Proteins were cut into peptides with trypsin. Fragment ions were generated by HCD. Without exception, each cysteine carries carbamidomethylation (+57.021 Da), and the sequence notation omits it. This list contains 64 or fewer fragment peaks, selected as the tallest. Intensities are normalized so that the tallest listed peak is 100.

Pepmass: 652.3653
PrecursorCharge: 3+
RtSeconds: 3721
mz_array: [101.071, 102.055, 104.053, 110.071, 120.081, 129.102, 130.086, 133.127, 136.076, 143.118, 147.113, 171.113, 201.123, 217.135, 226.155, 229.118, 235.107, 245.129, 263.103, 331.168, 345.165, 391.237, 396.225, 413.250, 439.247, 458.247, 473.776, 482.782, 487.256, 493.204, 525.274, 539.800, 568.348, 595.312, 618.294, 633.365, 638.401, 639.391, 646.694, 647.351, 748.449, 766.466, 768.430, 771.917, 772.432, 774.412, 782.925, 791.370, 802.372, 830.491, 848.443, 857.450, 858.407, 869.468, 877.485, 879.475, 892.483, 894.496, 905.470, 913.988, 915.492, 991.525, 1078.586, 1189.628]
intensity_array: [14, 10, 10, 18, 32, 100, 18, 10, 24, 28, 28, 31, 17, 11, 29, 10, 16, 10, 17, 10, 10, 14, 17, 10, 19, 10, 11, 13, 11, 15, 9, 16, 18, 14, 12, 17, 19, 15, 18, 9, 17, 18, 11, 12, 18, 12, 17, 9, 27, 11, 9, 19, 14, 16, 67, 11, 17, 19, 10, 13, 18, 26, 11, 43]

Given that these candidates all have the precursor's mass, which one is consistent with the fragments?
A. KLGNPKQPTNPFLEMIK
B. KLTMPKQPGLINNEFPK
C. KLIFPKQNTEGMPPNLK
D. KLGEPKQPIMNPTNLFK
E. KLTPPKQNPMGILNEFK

Candidate A. Match counts for b and y ions: 19 for A, 5 for B, 5 for C, 4 for D and 3 for E.

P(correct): 99%
Fragment ions: 129.102 y1-H2O+, 877.485 y7+, 1189.628 y10+, 120.081 imm F, 171.113 int(LG), 226.155 int(PK), 143.118 int(LG-CO), 147.113 y1+, 991.525 y8+, 638.401 b6+, 857.450 y15++, 439.247 y7++, 766.466 b7+, 130.086 y1-NH3+, 646.694 precursor-NH3+++, 782.925 b14++, 396.225 b4-NH3+, 748.449 b7-H2O+, 633.365 y5+, 539.800 b10++, 595.312 y10++, 101.071 imm Q, 391.237 y3+, 482.782 b9++, 913.988 y16++, 618.294 int(PFLEM), 774.412 b14-NH3++, 771.917 y13++, 473.776 b9-H2O++, 217.135 int(PF-CO), 1078.586 b10+, 487.256 y8-H2O++, 905.470 y16-NH3++, 104.053 imm M, 245.129 int(PF), 413.250 b4+, 102.055 imm E, 848.443 b15++